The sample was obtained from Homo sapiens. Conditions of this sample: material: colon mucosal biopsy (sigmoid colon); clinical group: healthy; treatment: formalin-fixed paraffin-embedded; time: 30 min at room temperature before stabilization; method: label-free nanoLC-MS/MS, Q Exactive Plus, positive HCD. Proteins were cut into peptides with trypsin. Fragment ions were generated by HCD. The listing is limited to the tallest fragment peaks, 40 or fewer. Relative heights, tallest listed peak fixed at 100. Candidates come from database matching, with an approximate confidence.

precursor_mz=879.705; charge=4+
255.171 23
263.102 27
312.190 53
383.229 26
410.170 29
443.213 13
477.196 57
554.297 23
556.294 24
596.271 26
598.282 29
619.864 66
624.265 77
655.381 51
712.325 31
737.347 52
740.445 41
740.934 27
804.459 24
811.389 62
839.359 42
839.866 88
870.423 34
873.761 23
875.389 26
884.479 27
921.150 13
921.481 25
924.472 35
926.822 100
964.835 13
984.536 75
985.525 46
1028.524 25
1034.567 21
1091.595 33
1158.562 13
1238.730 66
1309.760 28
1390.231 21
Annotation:
  1238.730 y_12
  619.864 y_12^2
  1309.760 y_13
  655.381 y_13^2
  804.459 y_16^2
  884.479 y_17^2
  984.536 y_19^2
  926.822 y_27^3
  477.196 b_4
  624.265 b_5
  737.347 b_6
  596.271 a_5
  263.102 FD internal
  410.170 FDF internal
  598.282 PGSDQL internal
Rank 1: DVFDFIPGSDQLNVISC[+57.0215]QGLAPSQGRPGLSLVK via the M+1 peak, low or DVFDFIPGSDQLN[+0.9840]VISC[+57.0215]QGLAPSQGRPGLSLVK, very low or DVFDFIPGSDQ[+0.9840]LNVISC[+57.0215]QGLAPSQGRPGLSLVK, very low
Protein match: Collagen alpha-1(VI) chain (COL6A1, P12109)
Position in protein: 758-790